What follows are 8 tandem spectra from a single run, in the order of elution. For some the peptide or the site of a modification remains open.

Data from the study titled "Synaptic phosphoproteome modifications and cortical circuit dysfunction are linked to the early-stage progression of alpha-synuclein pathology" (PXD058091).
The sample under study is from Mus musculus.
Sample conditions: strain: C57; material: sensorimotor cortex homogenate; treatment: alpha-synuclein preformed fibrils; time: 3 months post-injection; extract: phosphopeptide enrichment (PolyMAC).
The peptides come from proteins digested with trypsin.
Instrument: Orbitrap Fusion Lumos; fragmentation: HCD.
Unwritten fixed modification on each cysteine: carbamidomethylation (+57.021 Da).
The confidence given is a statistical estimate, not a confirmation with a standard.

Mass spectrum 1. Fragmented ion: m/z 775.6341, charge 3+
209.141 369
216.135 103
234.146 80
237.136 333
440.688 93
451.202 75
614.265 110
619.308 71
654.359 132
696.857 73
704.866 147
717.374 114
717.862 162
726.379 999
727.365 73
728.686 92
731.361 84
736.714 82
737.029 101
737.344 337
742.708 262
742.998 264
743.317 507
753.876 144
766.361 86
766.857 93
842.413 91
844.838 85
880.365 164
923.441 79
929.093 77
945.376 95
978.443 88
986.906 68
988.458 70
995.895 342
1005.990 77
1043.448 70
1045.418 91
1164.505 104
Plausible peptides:
- HVTSNAS[Phospho]DSESSYHEYGCSK [0.25]
- HVTSNASDSES[Phospho]SYHEYGCSK [0.20]
- HVTSNASDS[Phospho]ESSYHEYGCSK [0.20]
- HVTSNASDSESS[Phospho]YHEYGCSK [0.10]
- anything else [0.25]
Marked peaks, assuming the first: 209.141 = a2; 216.135 = y2-H2O; 234.146 = y2; 237.136 = b2; 440.688 = y7++; 451.202 = y4; 614.265 = y5; 743.317 = y6; 844.838 = y15-H3PO4++; 880.365 = y7; 945.376 = y17-H3PO4++; 995.895 = y18-H3PO4++; 1043.448 = y8; 1045.418 = y19-H3PO4++

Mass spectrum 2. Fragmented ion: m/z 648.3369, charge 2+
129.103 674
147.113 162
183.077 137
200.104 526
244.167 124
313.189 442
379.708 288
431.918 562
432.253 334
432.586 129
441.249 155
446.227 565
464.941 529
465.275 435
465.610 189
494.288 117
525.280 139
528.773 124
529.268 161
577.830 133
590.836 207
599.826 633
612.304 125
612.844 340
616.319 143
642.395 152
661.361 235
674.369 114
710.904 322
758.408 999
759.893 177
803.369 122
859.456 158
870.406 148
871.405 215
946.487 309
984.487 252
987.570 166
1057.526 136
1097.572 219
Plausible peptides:
- AQIIT[Phospho]EKTSPK [0.90]
- AQIITEKTS[Phospho]PK [0.05]
Formula: C53H95N14O21P
Intensity explained: 20%
Protein's organism: Mus musculus
Order not fixed by the main ion series: A1-Q2, T5-S9
Marked peaks, assuming the first: 129.103 = y1-H2O; 147.113 = y1; 183.077 = b2-NH3; 200.104 = b2; 244.167 = y2; 313.189 = b3; 870.406 = y7

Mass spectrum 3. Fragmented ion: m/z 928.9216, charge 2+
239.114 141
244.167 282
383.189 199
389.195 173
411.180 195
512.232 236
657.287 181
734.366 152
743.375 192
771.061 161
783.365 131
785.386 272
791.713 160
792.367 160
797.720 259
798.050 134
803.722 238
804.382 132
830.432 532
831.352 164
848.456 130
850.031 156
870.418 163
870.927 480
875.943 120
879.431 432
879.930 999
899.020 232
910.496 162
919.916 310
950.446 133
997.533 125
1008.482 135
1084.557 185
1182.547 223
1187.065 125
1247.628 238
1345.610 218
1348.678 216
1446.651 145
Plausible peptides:
- AAMHTYSSPTVATQS[Phospho]PK [0.80]
- AAMHTYSSPTVAT[Phospho]QSPK [0.15]
Protein's organism: Mus musculus
Marked peaks, assuming the first: 239.114 = int HT; 244.167 = y2; 383.189 = a4; 411.180 = b4; 512.232 = b5; 657.287 = b6-H2O; 743.375 = y14-H3PO4++; 783.365 = y14-H2O++; 792.367 = y14++; 831.352 = b8-H2O; 879.930 = p-H3PO4++; 910.496 = y9-H3PO4; 919.916 = p-H2O++; 997.533 = y10-H3PO4; 1008.482 = y9; 1182.547 = y11; 1247.628 = y12-H3PO4; 1345.610 = y12; 1348.678 = y13-H3PO4

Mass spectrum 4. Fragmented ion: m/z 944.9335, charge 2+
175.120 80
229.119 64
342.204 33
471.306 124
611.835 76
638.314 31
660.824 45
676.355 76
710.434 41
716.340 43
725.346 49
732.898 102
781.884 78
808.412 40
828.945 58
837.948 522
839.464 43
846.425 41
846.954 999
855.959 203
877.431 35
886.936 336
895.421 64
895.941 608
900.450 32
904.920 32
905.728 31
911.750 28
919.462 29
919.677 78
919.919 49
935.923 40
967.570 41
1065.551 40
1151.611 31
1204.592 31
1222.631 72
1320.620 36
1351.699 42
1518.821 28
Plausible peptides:
- EVIEAS[Phospho]DKEGLS[Phospho]PAKR [0.99]
Formula: C73H127N21O33P2
Intensity explained: 29%
Order not fixed by the main ion series: E1-V2, E4-D7, K8-E9, G10-S12, P13-K15
Marked peaks: 175.120 = y1; 229.119 = b2; 342.204 = b3; 471.306 = y4; 660.824 = y12-H3PO4++; 710.434 = y7-H3PO4; 725.346 = y13-H3PO4++; 781.884 = y14-H3PO4++; 808.412 = y7; 895.941 = p-H3PO4++; 935.923 = p-H2O++; 967.570 = y9-H3PO4; 1065.551 = y9

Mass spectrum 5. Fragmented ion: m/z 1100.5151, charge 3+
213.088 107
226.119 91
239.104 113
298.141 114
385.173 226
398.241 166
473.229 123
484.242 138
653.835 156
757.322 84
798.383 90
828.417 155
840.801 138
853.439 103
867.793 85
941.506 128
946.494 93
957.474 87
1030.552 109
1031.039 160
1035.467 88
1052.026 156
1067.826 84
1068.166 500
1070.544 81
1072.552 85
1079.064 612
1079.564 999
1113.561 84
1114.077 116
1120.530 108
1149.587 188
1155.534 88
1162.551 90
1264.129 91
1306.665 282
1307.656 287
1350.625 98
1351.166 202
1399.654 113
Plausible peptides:
- DSLSVSSNDAS[Phospho]PPASVASLQPHMIGAQSSPGPK [0.80]
- anything else [0.20]
Marked peaks: 226.119 = int QP; 298.141 = b3-H2O; 385.173 = b4-H2O; 398.241 = y4; 484.242 = b5-H2O; 653.835 = y13++; 828.417 = y9; 853.439 = y17++; 941.506 = y10; 946.494 = y19++; 1030.552 = y21++; 1070.544 = y22-NH3++; 1072.552 = y11; 1079.064 = y22++; 1079.564 = y22++ M+1; 1113.561 = y23-H3PO4++; 1162.551 = y23++; 1306.665 = y13; 1399.654 = y28++

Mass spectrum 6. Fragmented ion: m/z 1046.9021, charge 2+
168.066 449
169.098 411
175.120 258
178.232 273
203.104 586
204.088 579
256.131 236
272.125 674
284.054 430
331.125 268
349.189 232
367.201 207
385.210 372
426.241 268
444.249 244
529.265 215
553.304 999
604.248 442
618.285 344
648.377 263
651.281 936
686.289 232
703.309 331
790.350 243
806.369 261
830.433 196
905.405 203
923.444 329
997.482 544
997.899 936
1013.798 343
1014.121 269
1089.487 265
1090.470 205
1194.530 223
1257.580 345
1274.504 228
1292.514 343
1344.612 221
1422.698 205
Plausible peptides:
- SNECLVSDS[Phospho]PEGSPALS[Phospho]PS [0.98]
Formula: C78H127N21O40P2S
Intensity explained: 52%
Protein's organism: Mus musculus
Order not fixed by the main ion series: S1-E3, C4-L5, D8-S13, P14-S17, P18-S19
Marked peaks: 169.098 = int PA; 203.104 = y2; 256.131 = int SPA; 272.125 = y3-H3PO4; 331.125 = b3; 385.210 = y4-H3PO4; 553.304 = y6-H3PO4; 604.248 = b5; 651.281 = y6; 686.289 = b6-NH3; 703.309 = b6; 790.350 = b7; 923.444 = y10-H3PO4; 997.899 = p-H3PO4++; 1090.470 = y11-H3PO4; 1292.514 = y13-H3PO4

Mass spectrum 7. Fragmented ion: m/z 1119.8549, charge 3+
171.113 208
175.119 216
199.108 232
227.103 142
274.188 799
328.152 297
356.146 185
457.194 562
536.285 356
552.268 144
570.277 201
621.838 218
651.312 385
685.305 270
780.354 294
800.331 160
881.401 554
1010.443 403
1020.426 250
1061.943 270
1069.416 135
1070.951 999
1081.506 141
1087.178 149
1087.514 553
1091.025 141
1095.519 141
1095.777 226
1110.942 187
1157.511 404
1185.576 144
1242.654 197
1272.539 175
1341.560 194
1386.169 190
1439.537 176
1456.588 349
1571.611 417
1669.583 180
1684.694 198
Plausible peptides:
- S[Phospho]GSYLNSSINSAWSEHSLDPEDIRDELKK [0.30]
- SGS[Phospho]YLNSSINSAWSEHSLDPEDIRDELKK [0.10]
- SGSY[Phospho]LNSSINSAWSEHSLDPEDIRDELKK [0.05]
- anything else [0.55]
Marked peaks, assuming the first: 621.838 = y10++; 1087.178 = p-H3PO4+++; 1087.514 = p-H3PO4+++ M+1; 1242.654 = y10

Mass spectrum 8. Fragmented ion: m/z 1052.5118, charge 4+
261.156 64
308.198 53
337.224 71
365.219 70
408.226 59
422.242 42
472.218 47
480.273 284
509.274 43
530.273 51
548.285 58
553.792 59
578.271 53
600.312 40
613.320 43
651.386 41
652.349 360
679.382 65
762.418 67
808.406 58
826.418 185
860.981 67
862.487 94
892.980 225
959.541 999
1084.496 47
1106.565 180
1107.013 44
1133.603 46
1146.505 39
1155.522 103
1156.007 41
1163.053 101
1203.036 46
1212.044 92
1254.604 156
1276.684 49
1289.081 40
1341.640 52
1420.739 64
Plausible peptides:
- SQQQKPEEEAVSSSQS[Phospho]PTATEIPGPLGSGLM[Oxidation]PPLPFFNK [0.55]
- SQQQKPEEEAVSSS[Phospho]QSPTATEIPGPLGSGLM[Oxidation]PPLPFFNK [0.15]
- SQQQKPEEEAVSS[Phospho]SQSPTATEIPGPLGSGLM[Oxidation]PPLPFFNK [0.10]
- anything else [0.20]
Marked peaks, assuming the first: 261.156 = y2; 308.198 = int PPL; 365.219 = int IPGP; 408.226 = y3; 422.242 = int PGPLG; 472.218 = b4; 480.273 = y8++; 509.274 = int PGPLGS; 553.792 = y9++; 578.271 = b10++; 600.312 = b5; 613.320 = int PTATEI; 652.349 = y5; 808.406 = b7-H2O; 826.418 = b7; 860.981 = y17-CH4SO++; 862.487 = y7; 892.980 = y17++; 959.541 = y8; 1084.496 = b9; 1163.053 = b22-H3PO4++; 1203.036 = b22-H2O++; 1212.044 = b22++; 1254.604 = b11; 1276.684 = y11; 1289.081 = b24++; 1341.640 = b12; 1420.739 = y13